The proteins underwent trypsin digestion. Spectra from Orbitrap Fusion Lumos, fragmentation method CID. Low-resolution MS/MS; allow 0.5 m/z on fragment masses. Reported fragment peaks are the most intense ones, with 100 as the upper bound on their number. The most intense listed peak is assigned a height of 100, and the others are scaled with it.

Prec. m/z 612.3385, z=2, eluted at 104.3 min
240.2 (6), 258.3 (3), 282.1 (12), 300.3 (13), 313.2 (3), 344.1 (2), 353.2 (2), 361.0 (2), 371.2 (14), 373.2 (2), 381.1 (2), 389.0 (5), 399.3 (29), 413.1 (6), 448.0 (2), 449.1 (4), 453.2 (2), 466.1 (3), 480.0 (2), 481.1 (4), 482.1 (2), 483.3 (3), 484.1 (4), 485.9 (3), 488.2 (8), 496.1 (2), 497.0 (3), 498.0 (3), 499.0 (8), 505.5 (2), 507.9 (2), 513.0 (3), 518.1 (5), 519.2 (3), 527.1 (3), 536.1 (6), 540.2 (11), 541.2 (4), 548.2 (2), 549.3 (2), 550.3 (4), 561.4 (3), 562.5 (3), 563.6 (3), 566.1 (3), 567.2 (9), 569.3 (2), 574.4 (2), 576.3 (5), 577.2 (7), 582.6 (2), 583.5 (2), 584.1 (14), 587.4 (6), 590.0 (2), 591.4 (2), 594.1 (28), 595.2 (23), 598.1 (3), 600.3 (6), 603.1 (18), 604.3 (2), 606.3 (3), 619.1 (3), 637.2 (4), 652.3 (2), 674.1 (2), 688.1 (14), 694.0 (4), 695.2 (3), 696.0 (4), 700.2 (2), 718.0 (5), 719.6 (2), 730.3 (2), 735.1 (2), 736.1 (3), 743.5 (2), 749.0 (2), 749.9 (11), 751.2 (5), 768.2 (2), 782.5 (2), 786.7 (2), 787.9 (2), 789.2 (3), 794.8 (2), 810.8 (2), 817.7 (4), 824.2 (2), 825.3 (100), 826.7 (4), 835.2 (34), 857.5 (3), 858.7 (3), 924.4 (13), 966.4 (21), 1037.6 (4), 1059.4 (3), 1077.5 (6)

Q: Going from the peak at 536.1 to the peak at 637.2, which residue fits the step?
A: The step is 101.1; threonine (T) has residue mass 101.0 and matches it.

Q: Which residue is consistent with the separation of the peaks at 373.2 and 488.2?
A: The difference is 115.0, which corresponds to aspartate (D), residue mass 115.0.

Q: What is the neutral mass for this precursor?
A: Take the m/z, subtract 1.00728, multiply what remains by 2, and you get 1222.662 Da.

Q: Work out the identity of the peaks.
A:
  240.2 b3-H2O
  361.0 a4
  371.2 b4-H2O
  373.2 y3
  389.0 b4
  488.2 y4
  518.1 b5-H2O
  536.1 b5
  540.2 y9^2+
  584.1 y10^2+
  587.4 y5
  603.1 precursor-H2O^2+
  619.1 b6-H2O
  637.2 b6
  688.1 y6
  736.1 b7
  835.2 y7
  966.4 y8
  1059.4 b10-H2O
  1077.5 b10

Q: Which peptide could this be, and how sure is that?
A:
#1 GSIMFTVDLLK [secure]

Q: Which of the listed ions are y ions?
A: y3, y4, y5, y6, y7, y8, y9 and y10.

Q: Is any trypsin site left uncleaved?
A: No missed cleavages.

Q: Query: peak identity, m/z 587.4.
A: Peak m/z 587.4 -> y5: the last 5 residues (VDLLK), charge 1+.

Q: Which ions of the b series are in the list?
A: b4, b5, b6, b7 and b10.